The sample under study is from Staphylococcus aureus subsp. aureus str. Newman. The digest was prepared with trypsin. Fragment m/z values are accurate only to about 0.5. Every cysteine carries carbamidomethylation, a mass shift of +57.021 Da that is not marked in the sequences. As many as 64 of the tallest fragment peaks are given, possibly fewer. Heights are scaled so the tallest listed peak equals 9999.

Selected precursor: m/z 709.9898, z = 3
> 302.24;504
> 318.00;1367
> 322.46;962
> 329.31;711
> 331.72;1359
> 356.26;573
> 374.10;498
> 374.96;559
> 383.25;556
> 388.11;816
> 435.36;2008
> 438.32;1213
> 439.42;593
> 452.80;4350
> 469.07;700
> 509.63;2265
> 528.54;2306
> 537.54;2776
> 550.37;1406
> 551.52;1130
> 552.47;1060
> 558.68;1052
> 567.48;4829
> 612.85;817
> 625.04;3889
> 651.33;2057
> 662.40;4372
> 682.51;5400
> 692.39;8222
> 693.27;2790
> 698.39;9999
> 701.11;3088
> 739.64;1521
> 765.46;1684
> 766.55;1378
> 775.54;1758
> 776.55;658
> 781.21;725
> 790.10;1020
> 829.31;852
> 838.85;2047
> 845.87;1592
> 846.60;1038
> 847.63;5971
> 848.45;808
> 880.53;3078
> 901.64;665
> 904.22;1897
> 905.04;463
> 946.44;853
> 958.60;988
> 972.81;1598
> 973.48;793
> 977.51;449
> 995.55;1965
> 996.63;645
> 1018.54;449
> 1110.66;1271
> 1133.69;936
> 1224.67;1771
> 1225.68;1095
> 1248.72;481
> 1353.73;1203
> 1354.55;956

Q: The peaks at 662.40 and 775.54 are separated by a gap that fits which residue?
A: Observed 113.14, residue mass 113.08, matched to leucine or isoleucine (L/I).

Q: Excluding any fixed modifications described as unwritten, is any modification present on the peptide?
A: Yes. Mods: a heavy SILAC label on R2 and a heavy SILAC label on R18.

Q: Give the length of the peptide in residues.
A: 18 residues.

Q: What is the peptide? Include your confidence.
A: {"AR(+10.01)AESHLENDDDNTDIHR(+10.01)": "99%"}

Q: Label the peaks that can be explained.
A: 435.36: y3 | 550.37: y4 | 651.33: y5 | 765.46: y6 | 383.25: y6(2+) | 880.53: y7 | 995.55: y8 | 1110.66: y9 | 1224.67: y10 | 612.85: y10(2+) | 1353.73: y11 | 845.87: y14(2+) | 438.32: b4 | 662.40: b6 | 331.72: b6(2+) | 775.54: b7 | 452.80: b8(2+) | 1018.54: b9 | 1133.69: b10 | 567.48: b10(2+) | 1248.72: b11 | 625.04: b11(2+) | 682.51: b12(2+) | 739.64: b13(2+) | 790.10: b14(2+) | 847.63: b15(2+) | 904.22: b16(2+) | 972.81: b17(2+) | 977.51: y8-H2O | 901.64: y15-H2O(2+) | 776.55: b7+i | 996.63: y8+i | 1225.68: y10+i | 1354.55: y11+i

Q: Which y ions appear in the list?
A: y3, y4, y5, y6, y7, y8, y9, y10, y11 and y14.